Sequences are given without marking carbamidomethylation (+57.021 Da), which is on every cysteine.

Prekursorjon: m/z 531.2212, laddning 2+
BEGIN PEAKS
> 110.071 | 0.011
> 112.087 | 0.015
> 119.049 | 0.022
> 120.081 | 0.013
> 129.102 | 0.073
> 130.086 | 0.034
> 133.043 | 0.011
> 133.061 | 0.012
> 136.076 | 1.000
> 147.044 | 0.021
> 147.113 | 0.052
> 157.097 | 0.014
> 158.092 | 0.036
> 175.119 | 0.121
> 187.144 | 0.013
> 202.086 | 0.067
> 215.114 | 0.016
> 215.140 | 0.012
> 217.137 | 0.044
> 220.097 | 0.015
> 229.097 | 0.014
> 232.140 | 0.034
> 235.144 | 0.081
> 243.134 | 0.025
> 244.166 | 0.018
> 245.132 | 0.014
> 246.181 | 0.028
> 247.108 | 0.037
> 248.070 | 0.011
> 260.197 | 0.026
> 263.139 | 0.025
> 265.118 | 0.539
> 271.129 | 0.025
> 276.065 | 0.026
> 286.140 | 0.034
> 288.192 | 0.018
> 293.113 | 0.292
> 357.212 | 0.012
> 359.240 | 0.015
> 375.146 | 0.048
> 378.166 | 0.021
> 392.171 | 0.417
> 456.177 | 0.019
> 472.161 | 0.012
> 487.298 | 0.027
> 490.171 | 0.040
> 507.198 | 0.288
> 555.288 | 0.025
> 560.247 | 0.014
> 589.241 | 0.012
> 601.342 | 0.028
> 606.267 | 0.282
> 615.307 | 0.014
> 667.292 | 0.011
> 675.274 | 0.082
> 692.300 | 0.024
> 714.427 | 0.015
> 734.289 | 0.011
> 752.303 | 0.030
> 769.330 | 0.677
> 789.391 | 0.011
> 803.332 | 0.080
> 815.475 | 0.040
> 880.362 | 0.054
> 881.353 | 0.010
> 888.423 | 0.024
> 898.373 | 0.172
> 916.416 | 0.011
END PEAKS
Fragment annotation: immonium R-NH3 (112.09), immonium C(cam) (133.04), immonium Y (136.08), y1-NH3 (158.09), y1 (175.12), y2-NH3 (215.11), y2 (232.14), int YV-CO (235.14), int DC-CO (248.07), int YV (263.14), a2 (265.12), int DC (276.07), b2 (293.11), y3-NH3 (375.15), int YVD (378.17), y3 (392.17), b3 (456.18), y4-NH3 (490.17), y4 (507.20), y5-NH3 (589.24), y5 (606.27), y6-NH3 (752.30), y6 (769.33), y7-H2O (880.36), y7-NH3 (881.35), y7 (898.37)
What it could be:
1. YQ(deam)YVDCGR - 99%
Modified residues: deamidation on Q2
Protein's organism: Homo sapiens
Measured neutral mass: 1060.428 Da
Apparently also in the isolation window: MLTINPSKR [z=2] - b2 (245.13), y4 (487.30), y5 (601.34), y6 (714.43), y7 (815.48)

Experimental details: Origin (species): Homo sapiens. The sample: clinical group: histologically normal; time: adult; material: frontal cortex; extract: basic reversed-phase peptide fractionation; method: basic reversed-phase fractionation, LTQ Orbitrap Elite; fraction: 14. The digesting enzyme was trypsin. Peptides were fragmented with HCD.